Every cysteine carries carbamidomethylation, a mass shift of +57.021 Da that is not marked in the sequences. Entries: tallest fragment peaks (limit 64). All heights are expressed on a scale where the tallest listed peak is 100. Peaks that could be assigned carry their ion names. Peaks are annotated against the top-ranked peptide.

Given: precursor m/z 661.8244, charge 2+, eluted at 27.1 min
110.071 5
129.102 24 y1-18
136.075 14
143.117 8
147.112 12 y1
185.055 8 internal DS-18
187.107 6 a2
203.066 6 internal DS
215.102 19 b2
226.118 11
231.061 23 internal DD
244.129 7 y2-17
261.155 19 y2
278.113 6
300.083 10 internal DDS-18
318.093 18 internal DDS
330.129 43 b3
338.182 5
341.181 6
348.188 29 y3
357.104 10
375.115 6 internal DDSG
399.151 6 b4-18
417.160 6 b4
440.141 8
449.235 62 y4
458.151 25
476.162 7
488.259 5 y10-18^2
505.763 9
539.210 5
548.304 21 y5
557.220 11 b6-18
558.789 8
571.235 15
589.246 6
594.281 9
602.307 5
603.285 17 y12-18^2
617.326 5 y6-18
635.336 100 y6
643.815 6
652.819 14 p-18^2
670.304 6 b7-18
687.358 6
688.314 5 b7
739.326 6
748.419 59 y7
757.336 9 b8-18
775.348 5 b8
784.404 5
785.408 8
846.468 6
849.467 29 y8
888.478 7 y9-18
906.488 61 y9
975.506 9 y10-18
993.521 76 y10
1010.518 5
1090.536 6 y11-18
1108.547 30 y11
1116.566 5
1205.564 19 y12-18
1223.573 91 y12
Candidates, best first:
1) VDDSGTISVTSNK [very high, 99%]
Bonds covered: 12 of 12
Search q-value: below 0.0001
Observed mass: 1321.634 Da
Residues the ladder does not order: none

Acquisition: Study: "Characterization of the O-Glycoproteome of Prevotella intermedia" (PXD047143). The material is from Prevotella intermedia ATCC 25611 = DSM 20706. Experimental condition: strain: ATCC 25611. Proteins were subjected to digestion with trypsin. The data come from Orbitrap Fusion Lumos.